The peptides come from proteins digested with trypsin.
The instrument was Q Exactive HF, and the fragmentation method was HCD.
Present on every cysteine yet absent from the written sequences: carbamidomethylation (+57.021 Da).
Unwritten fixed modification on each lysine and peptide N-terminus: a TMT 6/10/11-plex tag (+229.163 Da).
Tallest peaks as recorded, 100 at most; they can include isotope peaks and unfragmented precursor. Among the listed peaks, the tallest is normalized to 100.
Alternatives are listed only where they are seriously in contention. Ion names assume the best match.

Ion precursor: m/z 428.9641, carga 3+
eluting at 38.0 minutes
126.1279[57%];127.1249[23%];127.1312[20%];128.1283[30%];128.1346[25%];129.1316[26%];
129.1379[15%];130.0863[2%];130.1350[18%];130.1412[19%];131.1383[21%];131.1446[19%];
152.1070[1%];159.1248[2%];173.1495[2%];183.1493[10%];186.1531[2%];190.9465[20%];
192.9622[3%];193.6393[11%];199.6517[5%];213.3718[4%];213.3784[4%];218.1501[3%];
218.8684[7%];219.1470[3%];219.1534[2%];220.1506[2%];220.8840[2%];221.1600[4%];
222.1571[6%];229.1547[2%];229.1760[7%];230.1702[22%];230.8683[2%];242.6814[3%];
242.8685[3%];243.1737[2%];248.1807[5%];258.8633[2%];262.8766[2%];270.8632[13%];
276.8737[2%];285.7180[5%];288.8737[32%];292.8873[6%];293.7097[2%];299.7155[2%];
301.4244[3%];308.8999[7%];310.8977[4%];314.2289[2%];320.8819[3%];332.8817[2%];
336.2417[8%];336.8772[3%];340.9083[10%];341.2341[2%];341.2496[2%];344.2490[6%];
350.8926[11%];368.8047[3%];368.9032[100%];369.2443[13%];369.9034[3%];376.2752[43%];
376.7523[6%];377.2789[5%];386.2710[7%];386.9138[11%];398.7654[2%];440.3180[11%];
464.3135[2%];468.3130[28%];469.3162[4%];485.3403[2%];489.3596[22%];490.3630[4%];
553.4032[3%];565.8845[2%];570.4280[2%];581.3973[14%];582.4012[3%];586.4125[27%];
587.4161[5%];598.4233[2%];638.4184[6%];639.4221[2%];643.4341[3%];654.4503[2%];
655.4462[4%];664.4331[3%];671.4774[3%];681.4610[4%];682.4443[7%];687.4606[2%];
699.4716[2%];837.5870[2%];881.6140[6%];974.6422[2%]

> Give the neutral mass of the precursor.
1283.870 Da [(m/z − 1.00728) × 3].

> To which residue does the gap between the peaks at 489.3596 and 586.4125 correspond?
The peaks are 97.0529 apart, matching proline (P) with residue mass 97.0528.

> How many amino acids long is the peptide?
It has 7 residues.

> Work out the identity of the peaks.
376.2752: y1 +K, 489.3596: y2 +I, 586.4125: y3 +P, 293.7097: y3++, 687.4606: y4 +T, 386.2710: b1 +R, 193.6393: b1++, 485.3403: b2 +V, 243.1737: b2++, 598.4233: b3 +L, 299.7155: b3++, 699.4716: b4 +T, 398.7654: b5++ +P, 468.3130: b2-NH3, 581.3973: b3-NH3, 681.4610: b4-H2O, 682.4443: b4-NH3, 341.2341: b4-H2O++, 570.4280: a3, 671.4774: a4, 230.1702: whole tag, 126.1279: reporter ion, 127.1249: reporter ion, 127.1312: reporter ion, 128.1283: reporter ion, 128.1346: reporter ion, 129.1316: reporter ion, 129.1379: reporter ion, 130.1350: reporter ion, 130.1412: reporter ion, 131.1383: reporter ion, 131.1446: reporter ion, 377.2789: y1 M+1, 469.3162: b2-NH3 M+1, 490.3630: y2 M+1, 582.4012: b3-NH3 M+1, 587.4161: y3 M+1

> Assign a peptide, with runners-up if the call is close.
RVLTPIK
ID confidence: firm, 99%
Other candidates: nothing close

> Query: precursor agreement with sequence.
Compared with the calculated m/z (428.9638), the error amounts to +0.8 ppm.